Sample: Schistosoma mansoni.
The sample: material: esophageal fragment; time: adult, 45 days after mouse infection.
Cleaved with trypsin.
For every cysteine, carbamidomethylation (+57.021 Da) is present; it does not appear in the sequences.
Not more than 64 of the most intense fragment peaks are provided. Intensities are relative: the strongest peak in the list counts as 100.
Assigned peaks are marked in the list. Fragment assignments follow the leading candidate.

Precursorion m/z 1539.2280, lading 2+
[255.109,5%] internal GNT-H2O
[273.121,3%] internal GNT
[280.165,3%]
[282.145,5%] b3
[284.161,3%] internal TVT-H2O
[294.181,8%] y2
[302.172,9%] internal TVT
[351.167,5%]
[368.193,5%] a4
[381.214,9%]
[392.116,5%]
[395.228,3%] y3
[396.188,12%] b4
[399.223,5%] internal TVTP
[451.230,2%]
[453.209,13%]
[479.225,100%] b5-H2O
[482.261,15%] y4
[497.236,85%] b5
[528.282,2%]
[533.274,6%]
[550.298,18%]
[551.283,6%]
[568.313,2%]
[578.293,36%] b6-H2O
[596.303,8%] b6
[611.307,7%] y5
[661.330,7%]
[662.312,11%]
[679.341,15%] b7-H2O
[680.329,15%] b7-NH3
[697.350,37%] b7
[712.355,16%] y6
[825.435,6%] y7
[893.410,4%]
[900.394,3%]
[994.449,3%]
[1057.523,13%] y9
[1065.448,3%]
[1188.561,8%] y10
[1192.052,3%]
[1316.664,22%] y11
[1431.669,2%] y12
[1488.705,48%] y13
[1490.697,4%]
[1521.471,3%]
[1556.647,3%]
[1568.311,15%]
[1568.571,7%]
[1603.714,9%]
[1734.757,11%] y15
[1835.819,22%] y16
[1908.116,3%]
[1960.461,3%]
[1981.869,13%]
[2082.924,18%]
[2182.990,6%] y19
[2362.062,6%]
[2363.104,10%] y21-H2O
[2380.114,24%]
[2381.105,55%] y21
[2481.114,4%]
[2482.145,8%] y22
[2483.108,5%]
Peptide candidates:
1) [Gln->pyro-Glu]-QIGNTVTPTVTFTMDGDKMTMLTESTFK [99%]
Mods: cyclisation to pyroglutamate on the N-terminus
Calculated monoisotopic mass: 3076.4443 Da
Precursor mass error: -0.9 ppm
Cleavages seen: 19 of 27
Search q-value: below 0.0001
Protein: 14 kDa fatty acid-binding protein (P29498)
Protein positions: 31-58
Protein's organism: Schistosoma mansoni
Observed mass: 3076.441 Da